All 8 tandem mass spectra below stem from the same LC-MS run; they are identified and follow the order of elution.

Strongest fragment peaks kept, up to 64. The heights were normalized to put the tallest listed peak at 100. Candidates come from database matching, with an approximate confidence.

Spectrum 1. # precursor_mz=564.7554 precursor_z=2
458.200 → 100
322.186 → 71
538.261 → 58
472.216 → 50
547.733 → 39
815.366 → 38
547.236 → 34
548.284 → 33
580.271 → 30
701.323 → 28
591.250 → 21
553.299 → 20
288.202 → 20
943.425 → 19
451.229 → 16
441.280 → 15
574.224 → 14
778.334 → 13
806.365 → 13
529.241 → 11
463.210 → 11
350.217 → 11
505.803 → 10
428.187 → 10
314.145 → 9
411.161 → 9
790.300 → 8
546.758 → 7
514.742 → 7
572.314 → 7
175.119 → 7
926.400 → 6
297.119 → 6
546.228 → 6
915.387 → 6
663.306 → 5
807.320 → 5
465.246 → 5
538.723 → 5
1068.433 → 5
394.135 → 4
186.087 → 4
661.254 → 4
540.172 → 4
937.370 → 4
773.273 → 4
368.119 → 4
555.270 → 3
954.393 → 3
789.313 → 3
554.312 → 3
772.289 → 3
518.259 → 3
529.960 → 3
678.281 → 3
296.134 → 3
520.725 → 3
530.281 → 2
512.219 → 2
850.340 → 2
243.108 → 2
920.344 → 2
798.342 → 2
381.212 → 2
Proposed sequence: ANQNYSEFR [high]
Elemental formula: C48H69N15O17 | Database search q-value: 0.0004 | Neutral mass: 1127.496 Da
Ions assigned: 175.119 -> y1 | 186.087 -> b2 | 243.108 -> int NQ | 296.134 -> b3-H2O | 297.119 -> b3-NH3 | 314.145 -> b3 | 322.186 -> y2 | 411.161 -> b4-NH3 | 428.187 -> b4 | 451.229 -> y3 | 463.210 -> y7-H2O++ | 472.216 -> y7++ | 520.725 -> y8-NH3++ | 529.241 -> y8++ | 538.261 -> y4 | 574.224 -> b5-NH3 | 591.250 -> b5 | 661.254 -> b6-NH3 | 678.281 -> b6 | 701.323 -> y5 | 789.313 -> b7-H2O | 790.300 -> b7-NH3 | 798.342 -> y6-NH3 | 807.320 -> b7 | 815.366 -> y6 | 926.400 -> y7-NH3 | 937.370 -> b8-NH3 | 943.425 -> y7 | 954.393 -> b8

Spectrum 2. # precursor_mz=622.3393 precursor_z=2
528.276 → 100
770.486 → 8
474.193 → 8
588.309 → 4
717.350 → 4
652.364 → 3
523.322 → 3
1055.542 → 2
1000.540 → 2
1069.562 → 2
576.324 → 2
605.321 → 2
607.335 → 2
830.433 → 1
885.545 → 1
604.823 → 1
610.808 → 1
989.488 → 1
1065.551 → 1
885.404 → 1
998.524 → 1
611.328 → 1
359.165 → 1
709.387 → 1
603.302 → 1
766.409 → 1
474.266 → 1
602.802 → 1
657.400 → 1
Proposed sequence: SRDDLQAVIAR [fairly high]
Elemental formula: C51H90N18O18 | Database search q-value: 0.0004 | Neutral mass: 1242.664 Da
Ions assigned: 359.165 -> b3 | 474.193 -> b4 | 657.400 -> y6 | 770.486 -> y7 | 998.524 -> b9 | 1000.540 -> y9 | 1069.562 -> b10

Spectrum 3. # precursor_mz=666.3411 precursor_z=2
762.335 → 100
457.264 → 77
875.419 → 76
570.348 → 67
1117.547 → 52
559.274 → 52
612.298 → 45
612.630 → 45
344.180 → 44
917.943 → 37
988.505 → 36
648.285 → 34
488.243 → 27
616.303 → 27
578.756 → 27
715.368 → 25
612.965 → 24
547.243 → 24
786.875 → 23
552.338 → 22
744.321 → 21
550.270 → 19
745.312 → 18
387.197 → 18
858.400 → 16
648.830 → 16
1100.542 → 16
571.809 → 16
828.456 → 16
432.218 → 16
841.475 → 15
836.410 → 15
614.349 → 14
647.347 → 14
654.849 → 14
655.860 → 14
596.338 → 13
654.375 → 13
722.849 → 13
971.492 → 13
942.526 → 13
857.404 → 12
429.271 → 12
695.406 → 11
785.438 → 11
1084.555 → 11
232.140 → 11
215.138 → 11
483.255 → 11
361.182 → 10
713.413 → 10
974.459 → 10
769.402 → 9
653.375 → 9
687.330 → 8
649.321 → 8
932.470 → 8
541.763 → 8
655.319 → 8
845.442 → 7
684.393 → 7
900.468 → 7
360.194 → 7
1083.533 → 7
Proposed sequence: TIEIINTDAEGR [high]
Elemental formula: C55H94N16O22 | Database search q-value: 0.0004 | Neutral mass: 1330.668 Da
Ions assigned: 215.138 -> b2 | 232.140 -> y2 | 344.180 -> b3 | 361.182 -> y3 | 429.271 -> a4 | 432.218 -> y4 | 457.264 -> b4 | 547.243 -> y5 | 550.270 -> y10-H2O++ | 552.338 -> b5-H2O | 559.274 -> y10++ | 570.348 -> b5 | 648.285 -> y6 | 684.393 -> b6 | 744.321 -> y7-H2O | 745.312 -> y7-NH3 | 762.335 -> y7 | 785.438 -> b7 | 857.404 -> y8-H2O | 858.400 -> y8-NH3 | 875.419 -> y8 | 900.468 -> b8 | 971.492 -> b9 | 988.505 -> y9 | 1100.542 -> b10 | 1117.547 -> y10

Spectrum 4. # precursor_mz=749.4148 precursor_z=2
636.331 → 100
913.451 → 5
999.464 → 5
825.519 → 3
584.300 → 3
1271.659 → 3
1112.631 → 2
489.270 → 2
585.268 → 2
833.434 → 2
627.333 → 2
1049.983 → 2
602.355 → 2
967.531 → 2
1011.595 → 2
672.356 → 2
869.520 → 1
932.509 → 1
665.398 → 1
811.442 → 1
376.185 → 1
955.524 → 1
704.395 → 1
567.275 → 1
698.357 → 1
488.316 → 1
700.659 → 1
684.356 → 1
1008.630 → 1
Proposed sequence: ILPGGGAVESELSLR [fairly high]
Elemental formula: C65H112N18O22 | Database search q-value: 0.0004 | Neutral mass: 1496.815 Da
Ions assigned: 488.316 -> y4 | 627.333 -> y13-H2O++ | 636.331 -> y13++ | 665.398 -> b8 | 684.356 -> y14-NH3++ | 704.395 -> y6 | 833.434 -> y7 | 932.509 -> y8 | 1271.659 -> y13

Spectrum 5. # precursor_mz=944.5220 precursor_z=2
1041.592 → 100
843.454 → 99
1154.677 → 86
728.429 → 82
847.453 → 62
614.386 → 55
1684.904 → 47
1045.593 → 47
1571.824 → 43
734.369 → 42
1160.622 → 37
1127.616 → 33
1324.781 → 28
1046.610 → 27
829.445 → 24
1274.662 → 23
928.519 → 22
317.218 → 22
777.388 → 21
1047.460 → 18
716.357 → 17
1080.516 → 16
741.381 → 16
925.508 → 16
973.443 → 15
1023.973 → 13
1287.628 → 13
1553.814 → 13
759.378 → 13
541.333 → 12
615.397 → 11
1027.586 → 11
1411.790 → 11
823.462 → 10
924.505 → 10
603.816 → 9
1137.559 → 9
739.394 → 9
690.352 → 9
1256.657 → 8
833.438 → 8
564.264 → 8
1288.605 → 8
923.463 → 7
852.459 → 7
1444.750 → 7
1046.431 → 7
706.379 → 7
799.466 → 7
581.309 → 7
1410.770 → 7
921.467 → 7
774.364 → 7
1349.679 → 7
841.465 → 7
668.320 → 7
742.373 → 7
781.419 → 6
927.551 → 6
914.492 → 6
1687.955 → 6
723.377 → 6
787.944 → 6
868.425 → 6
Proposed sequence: ALESYGIIVVDNPSIIGK [high]
Elemental formula: C86H142N20O27 | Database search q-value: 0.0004 | Neutral mass: 1887.029 Da
Ions assigned: 317.218 -> y3 | 564.264 -> b5 | 614.386 -> y6 | 706.379 -> a7 | 716.357 -> b7-H2O | 728.429 -> y7 | 734.369 -> b7 | 787.944 -> y15++ | 829.445 -> b8-H2O | 843.454 -> y8 | 847.453 -> b8 | 852.459 -> y16++ | 924.505 -> y9-H2O | 928.519 -> b9-H2O | 1027.586 -> b10-H2O | 1041.592 -> y10 | 1045.593 -> b10 | 1154.677 -> y11 | 1160.622 -> b11 | 1256.657 -> b12-H2O | 1274.662 -> b12 | 1324.781 -> y13 | 1553.814 -> b15-H2O | 1571.824 -> b15 | 1684.904 -> b16

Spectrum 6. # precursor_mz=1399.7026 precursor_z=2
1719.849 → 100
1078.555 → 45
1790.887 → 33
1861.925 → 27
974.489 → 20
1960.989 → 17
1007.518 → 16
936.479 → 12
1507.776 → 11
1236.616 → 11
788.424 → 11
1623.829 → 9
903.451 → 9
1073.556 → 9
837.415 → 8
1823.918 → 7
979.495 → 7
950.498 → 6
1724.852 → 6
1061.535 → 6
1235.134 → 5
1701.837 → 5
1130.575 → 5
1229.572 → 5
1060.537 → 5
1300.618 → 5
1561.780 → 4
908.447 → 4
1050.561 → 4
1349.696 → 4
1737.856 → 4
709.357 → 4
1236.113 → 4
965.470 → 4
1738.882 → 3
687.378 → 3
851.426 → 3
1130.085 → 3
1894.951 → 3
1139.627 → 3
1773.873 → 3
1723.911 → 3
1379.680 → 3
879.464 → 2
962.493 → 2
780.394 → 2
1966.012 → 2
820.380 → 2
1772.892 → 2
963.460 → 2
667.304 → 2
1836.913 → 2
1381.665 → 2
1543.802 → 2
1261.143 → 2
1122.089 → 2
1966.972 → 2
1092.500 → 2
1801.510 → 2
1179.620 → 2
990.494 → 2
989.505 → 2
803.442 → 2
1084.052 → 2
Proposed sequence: FEYVQGIVAAPDGTLYVADTGNDLIR at M+1 [fairly high]
Elemental formula: C126H193N31O41 | Neutral mass: 2797.391 Da (M+1 peak)
Ions assigned: 667.304 -> b5 | 687.378 -> y6 | 788.424 -> y7 | 820.380 -> b7-NH3 | 837.415 -> b7 | 851.426 -> y16-H2O++ | 903.451 -> y8 | 936.479 -> b8 | 974.489 -> y9 | 989.505 -> b9-H2O | 990.494 -> b9-NH3 | 1007.518 -> b9 | 1050.561 -> a10 | 1060.537 -> b10-H2O | 1061.535 -> b10-NH3 | 1073.556 -> y10 | 1078.555 -> b10 | 1130.085 -> y22++ | 1179.620 -> y23++ | 1236.616 -> y11 | 1261.143 -> y24++ | 1349.696 -> y12 | 1507.776 -> y14 | 1561.780 -> b15 | 1701.837 -> y16-H2O | 1719.849 -> y16 | 1724.852 -> b16 | 1772.892 -> y17-H2O | 1773.873 -> y17-NH3 | 1790.887 -> y17 | 1823.918 -> b17 | 1861.925 -> y18 | 1894.951 -> b18 | 1960.989 -> y19

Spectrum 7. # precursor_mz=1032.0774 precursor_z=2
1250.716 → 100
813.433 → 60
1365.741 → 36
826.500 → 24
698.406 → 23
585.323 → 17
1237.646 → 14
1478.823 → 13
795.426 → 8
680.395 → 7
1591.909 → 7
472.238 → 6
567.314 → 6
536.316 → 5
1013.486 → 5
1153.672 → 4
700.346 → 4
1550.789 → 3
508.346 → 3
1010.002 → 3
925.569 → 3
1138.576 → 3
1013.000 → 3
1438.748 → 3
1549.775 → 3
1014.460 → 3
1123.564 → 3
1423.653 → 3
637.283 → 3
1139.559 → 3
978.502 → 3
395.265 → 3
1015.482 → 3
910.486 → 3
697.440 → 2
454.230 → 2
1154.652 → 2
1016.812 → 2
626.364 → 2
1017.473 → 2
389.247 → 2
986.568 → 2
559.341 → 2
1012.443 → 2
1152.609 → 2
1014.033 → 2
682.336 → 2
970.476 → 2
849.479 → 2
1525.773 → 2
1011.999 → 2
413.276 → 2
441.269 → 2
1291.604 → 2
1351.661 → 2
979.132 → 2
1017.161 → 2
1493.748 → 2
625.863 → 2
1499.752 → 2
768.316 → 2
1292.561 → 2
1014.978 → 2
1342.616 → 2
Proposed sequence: GDSIVIIDPPMVPGLVEAIK [fairly high]
Elemental formula: C94H159N21O28S | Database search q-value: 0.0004 | Neutral mass: 2062.140 Da
Ions assigned: 413.276 -> int SIVI | 441.269 -> int VIID | 454.230 -> b5-H2O | 472.238 -> b5 | 559.341 -> y5 | 567.314 -> b6-H2O | 585.323 -> b6 | 625.863 -> y12++ | 626.364 -> y12++ isotope | 680.395 -> b7-H2O | 698.406 -> b7 | 795.426 -> b8-H2O | 813.433 -> b8 | 826.500 -> y8 | 910.486 -> b9 | 925.569 -> y9 | 1138.576 -> b11 | 1153.672 -> y11 | 1237.646 -> b12 | 1250.716 -> y12 | 1365.741 -> y13 | 1478.823 -> y14 | 1591.909 -> y15

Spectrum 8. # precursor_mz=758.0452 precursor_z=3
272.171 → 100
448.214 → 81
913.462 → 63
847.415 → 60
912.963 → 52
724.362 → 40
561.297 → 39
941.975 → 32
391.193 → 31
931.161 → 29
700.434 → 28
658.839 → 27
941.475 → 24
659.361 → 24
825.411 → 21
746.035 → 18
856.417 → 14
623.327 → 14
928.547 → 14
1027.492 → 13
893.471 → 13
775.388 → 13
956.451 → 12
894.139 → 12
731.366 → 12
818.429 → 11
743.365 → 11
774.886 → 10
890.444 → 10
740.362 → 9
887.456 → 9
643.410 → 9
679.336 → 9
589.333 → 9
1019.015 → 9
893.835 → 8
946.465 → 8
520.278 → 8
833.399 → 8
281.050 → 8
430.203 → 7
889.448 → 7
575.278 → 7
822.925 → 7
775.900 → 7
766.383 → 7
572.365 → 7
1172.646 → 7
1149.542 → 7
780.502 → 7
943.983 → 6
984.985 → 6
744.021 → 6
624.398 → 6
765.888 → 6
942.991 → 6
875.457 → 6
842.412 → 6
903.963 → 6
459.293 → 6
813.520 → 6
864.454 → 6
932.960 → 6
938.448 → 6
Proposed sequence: AFSGLLNDGASIVAMTYLGSER [fairly high]
Elemental formula: C99H158N26O33S | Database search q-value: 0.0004 | Neutral mass: 2271.114 Da
Ions assigned: 391.193 -> y3 | 430.203 -> y4-H2O | 448.214 -> y4 | 561.297 -> y5 | 589.333 -> b6 | 724.362 -> y6 | 825.411 -> y7 | 833.399 -> y16-H2O++ | 842.412 -> y16++ | 890.444 -> y17-NH3++ | 938.448 -> y8-H2O | 946.465 -> b10 | 956.451 -> y8 | 1019.015 -> y20-NH3++ | 1027.492 -> y9

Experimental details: Digested with trypsin. The instrument in this experiment was LTQ Orbitrap Velos; ions were fragmented by CID.